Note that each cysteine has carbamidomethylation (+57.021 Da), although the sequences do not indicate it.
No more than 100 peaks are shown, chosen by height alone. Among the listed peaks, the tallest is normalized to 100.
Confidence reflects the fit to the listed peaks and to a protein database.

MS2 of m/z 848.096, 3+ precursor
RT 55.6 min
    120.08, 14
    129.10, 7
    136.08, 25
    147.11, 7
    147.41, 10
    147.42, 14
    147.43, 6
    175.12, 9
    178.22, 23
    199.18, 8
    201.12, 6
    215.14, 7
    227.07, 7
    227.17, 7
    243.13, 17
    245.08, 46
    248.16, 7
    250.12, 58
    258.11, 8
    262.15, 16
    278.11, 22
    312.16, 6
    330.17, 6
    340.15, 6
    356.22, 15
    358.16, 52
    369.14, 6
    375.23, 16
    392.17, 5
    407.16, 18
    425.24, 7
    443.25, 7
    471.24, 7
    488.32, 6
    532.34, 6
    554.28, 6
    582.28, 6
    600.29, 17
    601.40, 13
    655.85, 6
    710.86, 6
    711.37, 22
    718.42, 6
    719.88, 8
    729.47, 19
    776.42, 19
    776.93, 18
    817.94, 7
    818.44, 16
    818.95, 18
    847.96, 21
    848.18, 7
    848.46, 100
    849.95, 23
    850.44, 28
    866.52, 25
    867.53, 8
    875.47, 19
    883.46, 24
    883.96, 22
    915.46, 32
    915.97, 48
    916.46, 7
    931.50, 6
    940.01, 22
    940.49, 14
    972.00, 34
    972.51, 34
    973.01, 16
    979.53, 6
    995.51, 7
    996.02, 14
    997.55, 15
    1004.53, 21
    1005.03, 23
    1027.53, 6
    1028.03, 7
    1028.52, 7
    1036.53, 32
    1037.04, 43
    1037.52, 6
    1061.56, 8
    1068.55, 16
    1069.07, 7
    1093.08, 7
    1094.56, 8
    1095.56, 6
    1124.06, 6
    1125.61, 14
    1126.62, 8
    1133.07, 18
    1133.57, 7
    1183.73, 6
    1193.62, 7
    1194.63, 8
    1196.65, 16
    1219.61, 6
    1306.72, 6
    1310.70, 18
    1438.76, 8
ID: EDLLELMM[Oxidation]LQNAQMHQLLLSR (80%); alternatively EDLLELM[Oxidation]MLQNAQMHQLLLSR (5%)
These differ only in where the modification sits.
Matched peaks (top candidate):
175.12	y1 +R
262.15	y2 +S
375.23	y3 +L
488.32	y4 +L
601.40	y5 +L
729.47	y6 +Q
866.52	y7 +H
997.55	y8 +M
1125.61	y9 +Q
1196.65	y10 +A
1310.70	y11 +N
655.85	y11(2+)
1438.76	y12 +Q
719.88	y12(2+)
776.42	y13(2+) +L
849.95	y14(2+) +M[Oxidation]
915.46	y15(2+) +M
972.00	y16(2+) +L
1036.53	y17(2+) +E
1093.08	y18(2+) +L
245.08	b2 +ED
358.16	b3 +L
471.24	b4 +L
600.29	b5 +E
979.53	y8-H2O
710.86	y12-H2O(2+)
711.37	y12-NH3(2+)
817.94	y14-CH4SO(2+)
883.46	y15-CH4SO(2+)
940.01	y16-CH4SO(2+)
1004.53	y17-CH4SO(2+)
1027.53	y17-H2O(2+)
227.07	b2-H2O
340.15	b3-H2O
582.28	b5-H2O
330.17	a3
443.25	a4
199.18	internal-LL-CO
201.12	internal-LS
215.14	internal-LE-CO
227.17	internal-LL
243.13	internal-LE
356.22	internal-LLE
392.17	internal-LMM[Oxidation]
776.93	y13(2+) M+1
850.44	y14(2+) M+1
867.53	y7 M+1
883.96	y15-CH4SO(2+) M+1
915.97	y15(2+) M+1
916.46	y15(2+) M+2
940.49	y16-CH4SO(2+) M+1
972.51	y16(2+) M+1
973.01	y16(2+) M+2
1005.03	y17-CH4SO(2+) M+1
1028.03	y17-H2O(2+) M+1
1028.52	y17-H2O(2+) M+2
1037.04	y17(2+) M+1
1037.52	y17(2+) M+2
1126.62	y9 M+1
Likely also present: NYEEQEISLEIVDNFWGKVTK (3+), giving y1 147.11, y2 248.16, b2 278.11, b3 407.16, y5 532.34, y6 718.42, y9 1094.56, y10 1193.62, y11 1306.72

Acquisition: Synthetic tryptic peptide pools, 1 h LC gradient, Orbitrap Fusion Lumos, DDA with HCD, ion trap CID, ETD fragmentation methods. Experimental condition: run type: standard; material: synthetic tryptic peptide pool. Fragmentation technique: HCD. The peptides are synthetic standards.